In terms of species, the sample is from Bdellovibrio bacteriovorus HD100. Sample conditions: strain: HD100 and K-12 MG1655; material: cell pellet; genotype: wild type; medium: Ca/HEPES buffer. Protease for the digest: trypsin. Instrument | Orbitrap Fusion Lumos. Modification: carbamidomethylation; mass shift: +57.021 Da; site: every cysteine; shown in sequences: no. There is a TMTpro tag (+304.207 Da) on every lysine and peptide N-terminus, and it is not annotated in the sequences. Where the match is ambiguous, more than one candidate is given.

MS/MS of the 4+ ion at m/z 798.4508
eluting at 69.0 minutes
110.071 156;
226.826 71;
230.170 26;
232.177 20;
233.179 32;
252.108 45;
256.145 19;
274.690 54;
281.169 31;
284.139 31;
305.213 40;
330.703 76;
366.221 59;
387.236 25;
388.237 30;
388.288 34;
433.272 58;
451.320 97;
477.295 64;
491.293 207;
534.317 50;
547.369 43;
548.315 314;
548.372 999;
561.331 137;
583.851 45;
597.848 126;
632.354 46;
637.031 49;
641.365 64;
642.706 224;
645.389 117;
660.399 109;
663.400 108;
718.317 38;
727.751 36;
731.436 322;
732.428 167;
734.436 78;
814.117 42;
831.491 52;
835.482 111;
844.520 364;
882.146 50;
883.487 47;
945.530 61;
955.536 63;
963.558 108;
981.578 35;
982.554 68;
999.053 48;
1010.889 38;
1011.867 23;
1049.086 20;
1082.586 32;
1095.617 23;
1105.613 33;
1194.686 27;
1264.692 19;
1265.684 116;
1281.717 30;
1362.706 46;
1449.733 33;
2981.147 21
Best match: QQVALHNVSPKDPWFTADPK
Confidence in the match: 65%
Not ruled out: QQVAIHNVSPKDPWFTADPK, 35%
Precursor neutral mass: 3189.774 Da
Peak identities (first sequence): 110.071: imm. H; 252.108: internal-HN; 256.145: internal-PW-CO; 274.690: y2(2+); 284.139: internal-PW; 305.213: intact tag; 433.272: b1; 451.320: y1; 491.293: b6(2+); 548.315: b7(2+); 548.372: y2; 561.331: b2; 597.848: b8(2+); 632.354: b9-H2O(2+); 641.365: b9(2+); 642.706: b12(3+); 645.389: y3-H2O; 660.399: b3; 663.400: y3; 718.317: internal-PWFTAD; 731.436: b4; 734.436: y4; 835.482: y5; 844.520: b5; 955.536: y11(2+); 963.558: b12(2+); 981.578: b6; 982.554: y6; 999.053: y12(2+); 1095.617: b7; 1105.613: y14(2+); 1194.686: b8; 1264.692: b17(2+); 1265.684: y8; 1281.717: b9; 1362.706: y9-H2O